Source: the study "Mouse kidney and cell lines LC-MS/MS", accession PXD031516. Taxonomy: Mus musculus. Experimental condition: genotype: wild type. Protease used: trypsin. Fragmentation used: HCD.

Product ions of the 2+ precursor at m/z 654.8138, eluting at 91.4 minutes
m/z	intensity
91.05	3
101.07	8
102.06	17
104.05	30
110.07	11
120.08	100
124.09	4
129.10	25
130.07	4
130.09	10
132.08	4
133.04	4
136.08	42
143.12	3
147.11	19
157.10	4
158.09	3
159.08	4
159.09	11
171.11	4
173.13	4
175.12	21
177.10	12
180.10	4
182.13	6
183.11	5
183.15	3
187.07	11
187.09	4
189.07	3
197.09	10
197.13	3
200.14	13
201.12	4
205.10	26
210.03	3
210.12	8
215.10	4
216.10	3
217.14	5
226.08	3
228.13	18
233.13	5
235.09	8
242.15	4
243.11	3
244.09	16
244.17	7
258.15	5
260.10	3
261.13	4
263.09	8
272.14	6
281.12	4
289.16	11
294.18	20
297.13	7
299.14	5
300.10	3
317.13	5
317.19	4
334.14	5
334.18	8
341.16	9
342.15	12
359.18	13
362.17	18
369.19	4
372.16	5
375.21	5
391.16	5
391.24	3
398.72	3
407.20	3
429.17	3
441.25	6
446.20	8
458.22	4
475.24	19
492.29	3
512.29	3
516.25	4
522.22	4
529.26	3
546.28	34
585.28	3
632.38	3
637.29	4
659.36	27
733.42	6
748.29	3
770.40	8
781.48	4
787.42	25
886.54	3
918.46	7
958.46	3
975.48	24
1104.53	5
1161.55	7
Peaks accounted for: 175.12 [y1] | 289.16 [y2] | 475.24 [y3] | 546.28 [y4] | 659.36 [y5] | 787.42 [y6] | 918.46 [y7] | 975.48 [y8] | 1104.53 [y9] | 1161.55 [y10] | 205.10 [b2] | 334.14 [b3] | 391.16 [b4] | 158.09 [y1-NH3] | 272.14 [y2-NH3] | 458.22 [y3-NH3] | 529.26 [y4-NH3] | 770.40 [y6-NH3] | 958.46 [y8-NH3] | 187.09 [b2-H2O] | 177.10 [a2] | 159.08 [int(GE-CO)] | 187.07 [int(GE)] | 189.07 [int(GM)] | 226.08 [int(GEG-H2O)] | 242.15 [int(QL)] | 244.09 [int(GEG)] | 260.10 [int(MQ)] | 317.13 [int(GMQ)] | 101.07 [imm Q] | 102.06 [imm E] | 104.05 [imm M] | 120.08 [imm F] | 159.09 [imm W]
Candidate: FGEGMQLAWNR (99%)
Formula: C58H85N17O16S; Calculated mass: 1307.6081 Da; Error: +3.8 ppm; Share of listed intensity explained: 51%; Backbone bonds with an ion: 10 of 10; From protein: Desmoplakin (Dsp, E9Q557); Residues: 107-117; Species: Mus musculus; Observed mass: 1307.613 Da; Order taken from the database: none